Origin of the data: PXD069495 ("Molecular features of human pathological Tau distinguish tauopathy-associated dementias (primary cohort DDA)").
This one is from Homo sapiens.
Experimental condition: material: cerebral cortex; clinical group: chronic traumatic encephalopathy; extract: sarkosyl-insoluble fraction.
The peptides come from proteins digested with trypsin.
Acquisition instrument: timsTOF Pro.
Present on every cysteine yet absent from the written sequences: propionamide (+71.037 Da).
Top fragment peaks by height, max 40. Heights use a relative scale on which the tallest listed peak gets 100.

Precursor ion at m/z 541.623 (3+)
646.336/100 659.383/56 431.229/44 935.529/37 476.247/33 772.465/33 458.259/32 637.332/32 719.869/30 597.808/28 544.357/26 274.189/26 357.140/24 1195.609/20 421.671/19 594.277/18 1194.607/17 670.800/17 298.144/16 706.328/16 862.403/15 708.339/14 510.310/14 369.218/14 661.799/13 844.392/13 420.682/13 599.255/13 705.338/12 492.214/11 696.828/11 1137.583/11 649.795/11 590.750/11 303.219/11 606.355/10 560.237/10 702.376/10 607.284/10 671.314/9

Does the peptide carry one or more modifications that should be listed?
No, nothing to report.

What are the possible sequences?
1. ALFPGSDYIDQLKR (very strong)

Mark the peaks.
357.140 internal PGSD, 544.357 y4, 597.808 y10²⁺, 637.332 y11-H2O²⁺, 646.336 y11²⁺, 659.383 y5, 719.869 y12²⁺, 772.465 y6, 935.529 y7, 1137.583 y9, 1194.607 y10, 1195.609 y10 isotope

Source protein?
Mitogen-activated protein kinase 11 (MAPK11, Q15759), residues 221 to 234.

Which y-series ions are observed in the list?
y4, y5, y6, y7, y9, y10, y11 and y12.

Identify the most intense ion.
The ion y11²⁺ gives the peak at m/z 646.336; it corresponds to the last 11 residues (PGSDYIDQLKR), charge 2+.

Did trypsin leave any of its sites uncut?
1 altogether: after K13.